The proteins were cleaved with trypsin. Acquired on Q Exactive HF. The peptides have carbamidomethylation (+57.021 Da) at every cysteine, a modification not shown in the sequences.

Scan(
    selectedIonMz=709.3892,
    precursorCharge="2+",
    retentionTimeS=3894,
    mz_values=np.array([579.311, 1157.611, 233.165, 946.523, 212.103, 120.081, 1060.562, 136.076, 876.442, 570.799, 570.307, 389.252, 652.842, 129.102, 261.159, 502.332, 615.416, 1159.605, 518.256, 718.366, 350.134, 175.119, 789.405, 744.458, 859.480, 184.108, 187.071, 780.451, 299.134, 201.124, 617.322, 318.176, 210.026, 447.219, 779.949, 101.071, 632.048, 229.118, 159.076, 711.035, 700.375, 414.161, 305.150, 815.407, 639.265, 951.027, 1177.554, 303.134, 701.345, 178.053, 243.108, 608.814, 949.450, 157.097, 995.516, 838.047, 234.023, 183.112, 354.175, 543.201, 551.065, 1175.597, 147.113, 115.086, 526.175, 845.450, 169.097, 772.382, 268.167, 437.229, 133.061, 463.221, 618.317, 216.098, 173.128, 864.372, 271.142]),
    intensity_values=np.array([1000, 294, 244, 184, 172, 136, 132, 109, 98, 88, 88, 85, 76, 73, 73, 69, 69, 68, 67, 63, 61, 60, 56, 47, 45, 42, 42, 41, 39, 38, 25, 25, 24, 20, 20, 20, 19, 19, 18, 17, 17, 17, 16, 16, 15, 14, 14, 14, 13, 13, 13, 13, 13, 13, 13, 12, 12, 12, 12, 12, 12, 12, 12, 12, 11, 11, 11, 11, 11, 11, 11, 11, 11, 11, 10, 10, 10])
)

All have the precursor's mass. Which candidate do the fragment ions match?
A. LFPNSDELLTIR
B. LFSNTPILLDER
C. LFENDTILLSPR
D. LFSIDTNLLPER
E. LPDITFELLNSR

LFPNSDELLTIR, candidate A.

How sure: 0.99
Peak labels:
120.08	immonium F
175.12	y1
184.11	int. PN-CO
212.10	int. PN
233.17	a2
261.16	b2
299.13	int. PNS
389.25	y3
414.16	int. PNSD
502.33	y4
543.20	int. PNSDE
570.31	y10-H2O^2
570.80	y10-NH3^2
579.31	y10^2
615.42	y5
652.84	y11^2
700.38	prec-H2O^2
744.46	y6
859.48	y7
946.52	y8
1060.56	y9
1157.61	y10